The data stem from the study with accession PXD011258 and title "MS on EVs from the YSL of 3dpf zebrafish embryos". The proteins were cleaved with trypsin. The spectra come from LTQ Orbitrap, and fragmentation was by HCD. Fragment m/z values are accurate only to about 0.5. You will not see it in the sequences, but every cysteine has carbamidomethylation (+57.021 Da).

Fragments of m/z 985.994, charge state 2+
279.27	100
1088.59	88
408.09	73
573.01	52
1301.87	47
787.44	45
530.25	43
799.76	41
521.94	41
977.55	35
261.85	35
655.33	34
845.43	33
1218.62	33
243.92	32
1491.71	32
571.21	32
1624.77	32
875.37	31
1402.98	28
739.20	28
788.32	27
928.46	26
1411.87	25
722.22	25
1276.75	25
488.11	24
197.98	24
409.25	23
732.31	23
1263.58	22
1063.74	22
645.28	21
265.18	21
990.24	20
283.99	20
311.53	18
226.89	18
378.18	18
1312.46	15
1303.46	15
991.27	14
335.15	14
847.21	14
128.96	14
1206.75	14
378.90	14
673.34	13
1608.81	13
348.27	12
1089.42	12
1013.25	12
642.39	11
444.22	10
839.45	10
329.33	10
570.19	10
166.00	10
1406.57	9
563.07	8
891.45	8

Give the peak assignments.
279.27 is b2+, 408.09 is b3+, 409.25 is b3+ isotope, 530.25 is y4+, 571.21 is b4+, 642.39 is y11-H2O++ or a5+, 645.28 is y5+, 732.31 is y6+, 845.43 is y7+, 847.21 is y14++, 1088.59 is y9+, 1089.42 is y9+ isotope, 1301.87 is y11+

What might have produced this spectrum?
YDEYVNVKDLSDKINR
Assignment confidence: 99%

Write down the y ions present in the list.
y4, y5, y6, y7, y9, y11 and y14.